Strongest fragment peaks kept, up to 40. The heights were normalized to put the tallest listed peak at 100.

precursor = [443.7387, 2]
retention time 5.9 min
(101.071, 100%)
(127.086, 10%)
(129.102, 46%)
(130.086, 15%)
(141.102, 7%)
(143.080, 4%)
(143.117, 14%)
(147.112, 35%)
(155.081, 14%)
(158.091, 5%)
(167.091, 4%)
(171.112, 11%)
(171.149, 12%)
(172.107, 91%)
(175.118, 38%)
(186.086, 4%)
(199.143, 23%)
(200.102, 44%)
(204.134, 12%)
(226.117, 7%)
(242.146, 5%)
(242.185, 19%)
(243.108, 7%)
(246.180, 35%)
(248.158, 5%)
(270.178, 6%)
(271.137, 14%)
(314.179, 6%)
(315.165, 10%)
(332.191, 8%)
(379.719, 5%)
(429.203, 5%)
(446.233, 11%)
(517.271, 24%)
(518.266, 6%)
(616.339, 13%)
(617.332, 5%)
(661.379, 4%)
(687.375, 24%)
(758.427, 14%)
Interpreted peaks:
ion	m/z
y1	147.11
y2	204.13
y3	332.19
y4	446.23
y5	517.27
y6	616.34
y7	687.38
b2	200.10
b3	271.14
y1-H2O	129.10
y1-NH3	130.09
y3-H2O	314.18
y3-NH3	315.17
y4-NH3	429.20
a1	101.07
a2	172.11
int(AA)	143.08
int(AV-CO)	143.12
int(AN-CO)	158.09
int(AV)	171.11
int(AN)	186.09
int(AAV)	242.15
int(NQ)	243.11
Suggested sequence: (cam)-AAAVANQGK
Confidence: likely, 70%
Competing matches: something else - unlikely, 30%
Precursor neutral mass: 885.463 Da

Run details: The enzyme used for digestion was trypsin. Acquired on Q Exactive HF with HCD.